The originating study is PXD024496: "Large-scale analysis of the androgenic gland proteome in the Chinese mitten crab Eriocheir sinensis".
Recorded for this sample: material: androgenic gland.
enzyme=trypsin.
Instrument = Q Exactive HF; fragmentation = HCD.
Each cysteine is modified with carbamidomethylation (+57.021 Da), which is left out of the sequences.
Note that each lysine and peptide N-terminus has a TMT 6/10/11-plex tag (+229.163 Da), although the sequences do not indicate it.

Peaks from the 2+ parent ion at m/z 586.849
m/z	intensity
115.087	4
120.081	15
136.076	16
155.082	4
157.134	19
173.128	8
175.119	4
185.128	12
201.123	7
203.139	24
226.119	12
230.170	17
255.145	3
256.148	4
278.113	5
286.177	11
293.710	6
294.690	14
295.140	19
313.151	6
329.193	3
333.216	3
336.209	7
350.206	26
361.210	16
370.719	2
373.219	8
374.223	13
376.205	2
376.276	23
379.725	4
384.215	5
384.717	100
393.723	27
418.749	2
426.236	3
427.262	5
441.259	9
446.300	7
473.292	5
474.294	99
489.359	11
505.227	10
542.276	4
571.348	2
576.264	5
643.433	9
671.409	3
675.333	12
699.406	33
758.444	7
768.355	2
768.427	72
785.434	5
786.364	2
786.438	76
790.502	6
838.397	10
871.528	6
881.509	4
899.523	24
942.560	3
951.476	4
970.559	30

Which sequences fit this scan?
MLPQSLAIA
Confidence: near certain

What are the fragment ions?
474.294: b2 | 786.438: b5 | 768.427: b5-H2O | 699.406: b4 | 970.559: b7 | 203.139: y2 | 899.523: b6 | 295.140: PQS-H2O internal | 230.170: whole tag | 361.210: b1 | 226.119: PQ internal | 185.128: y2-H2O | 173.128: SL-CO internal | 758.444: a5 | 446.300: a2 | 201.123: SL internal | 871.528: a6 | 313.151: PQS internal | 881.509: b6-H2O | 671.409: a4 | 333.216: a1 | 942.560: a7 | 426.236: LPQS internal | 571.348: b3

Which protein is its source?
glutathione transferase (PGDS, I6LWU2), residues 60 to 68.

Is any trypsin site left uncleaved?
No, none.